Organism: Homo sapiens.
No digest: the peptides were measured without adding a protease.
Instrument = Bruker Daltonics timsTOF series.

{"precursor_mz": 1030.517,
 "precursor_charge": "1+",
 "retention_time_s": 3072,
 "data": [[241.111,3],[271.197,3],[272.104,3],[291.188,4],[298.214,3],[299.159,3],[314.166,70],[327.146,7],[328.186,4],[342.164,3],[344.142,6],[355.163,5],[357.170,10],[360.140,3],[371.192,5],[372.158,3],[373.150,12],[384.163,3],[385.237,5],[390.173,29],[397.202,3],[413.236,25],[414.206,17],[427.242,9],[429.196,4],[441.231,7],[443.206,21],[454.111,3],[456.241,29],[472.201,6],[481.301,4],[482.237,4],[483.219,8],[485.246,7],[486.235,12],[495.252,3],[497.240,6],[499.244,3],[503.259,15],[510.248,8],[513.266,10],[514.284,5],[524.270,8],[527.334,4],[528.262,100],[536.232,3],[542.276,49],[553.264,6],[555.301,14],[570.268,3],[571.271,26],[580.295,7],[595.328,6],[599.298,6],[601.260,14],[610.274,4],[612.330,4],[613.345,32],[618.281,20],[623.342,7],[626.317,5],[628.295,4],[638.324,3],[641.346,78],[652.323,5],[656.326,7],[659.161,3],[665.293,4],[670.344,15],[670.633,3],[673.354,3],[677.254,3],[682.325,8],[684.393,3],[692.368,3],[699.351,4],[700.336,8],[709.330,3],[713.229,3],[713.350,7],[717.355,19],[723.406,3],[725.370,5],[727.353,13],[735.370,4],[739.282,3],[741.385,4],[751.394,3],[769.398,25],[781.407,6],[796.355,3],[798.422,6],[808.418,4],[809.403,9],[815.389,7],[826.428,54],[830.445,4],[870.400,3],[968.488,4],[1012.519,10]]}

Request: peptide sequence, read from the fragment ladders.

The precursor appears at m/z 1030.517 with charge 1+; its neutral mass is 1029.510 Da.

Stepping through the y ions from the C-terminus, beginning from water plus a proton (19.018):
y ion 390.173: +371.155 = a gap of unknown composition
y ion 503.259: +113.086 = L/I
y ion 618.281: +115.022 = D
y ion 717.355: +99.074 = V
Taking the last y ion from MH+ leaves 313.16 = a gap of unknown composition

For the b series, read from the N-terminus and start from a proton (1.007):
b ion 314.166: +313.159 = a gap of unknown composition
b ion 413.236: +99.070 = V
b ion 528.262: +115.026 = D
b ion 641.346: +113.084 = L/I
b ion 769.398: +128.052 = Q
b ion 826.428: +57.030 = G
Subtract the last b ion from the whole peptide (MH+, less water): 186.08 = W

Partial sequence: [313.159 Da]VDLQGW. I and L are not distinguished.

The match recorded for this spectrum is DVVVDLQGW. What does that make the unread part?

Gap 313.159 -> DVV (313.164)
Whole peptide: calculated 1029.513 Da, measured 1029.510.

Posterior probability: 0.99
Peaks accounted for: internal VVV (298.214), b(3) (314.166), internal VDL (328.186), internal DLQ (357.170), y(3)-18 (372.158), a(4) (385.237), y(3) (390.173), b(4) (413.236), internal VDLQ (456.241), y(4)-18 (485.246), y(4)-17 (486.235), y(4) (503.259), b(5)-18 (510.248), b(5) (528.262), y(5)-17 (601.260), a(6) (613.345), y(5) (618.281), b(6)-18 (623.342), b(6) (641.346), y(6)-18 (699.351), y(6)-17 (700.336), y(6) (717.355), b(7)-18 (751.394), b(7) (769.398), y(7)-18 (798.422), b(8)-18 (808.418), b(8)-17 (809.403), b(8) (826.428), p-18 (1012.519)